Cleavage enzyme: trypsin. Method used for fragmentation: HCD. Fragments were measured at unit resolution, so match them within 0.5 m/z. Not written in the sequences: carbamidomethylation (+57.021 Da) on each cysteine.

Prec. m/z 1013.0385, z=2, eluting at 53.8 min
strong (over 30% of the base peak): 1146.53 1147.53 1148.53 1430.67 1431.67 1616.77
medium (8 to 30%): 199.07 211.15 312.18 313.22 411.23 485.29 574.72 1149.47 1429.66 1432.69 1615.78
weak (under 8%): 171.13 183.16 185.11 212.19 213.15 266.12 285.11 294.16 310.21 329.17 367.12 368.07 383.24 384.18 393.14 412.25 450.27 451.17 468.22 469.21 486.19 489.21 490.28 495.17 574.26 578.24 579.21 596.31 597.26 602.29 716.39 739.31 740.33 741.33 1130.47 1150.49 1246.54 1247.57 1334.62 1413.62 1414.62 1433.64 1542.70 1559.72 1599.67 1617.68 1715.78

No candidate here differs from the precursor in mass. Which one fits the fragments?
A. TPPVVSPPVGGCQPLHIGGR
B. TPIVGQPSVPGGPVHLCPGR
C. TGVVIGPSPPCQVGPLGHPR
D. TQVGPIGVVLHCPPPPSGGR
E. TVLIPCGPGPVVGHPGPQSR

Select B (TPIVGQPSVPGGPVHLCPGR). Matched b and y ions by option: 2 for A, 12 for B, 3 for C, 4 for D and 3 for E.

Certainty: 0.99
Ion assignments: {"a2": 171.13, "b2": 199.07, "b3-H2O": 294.16, "b3": 312.18, "y3": 329.17, "a4": 383.24, "b4-H2O": 393.14, "b4": 411.23, "b5-H2O": 450.27, "b5": 468.22, "y4": 489.21, "b6-H2O": 578.24, "b6": 596.31, "y5": 602.29, "y6": 739.31, "y11": 1146.53, "y14": 1429.66}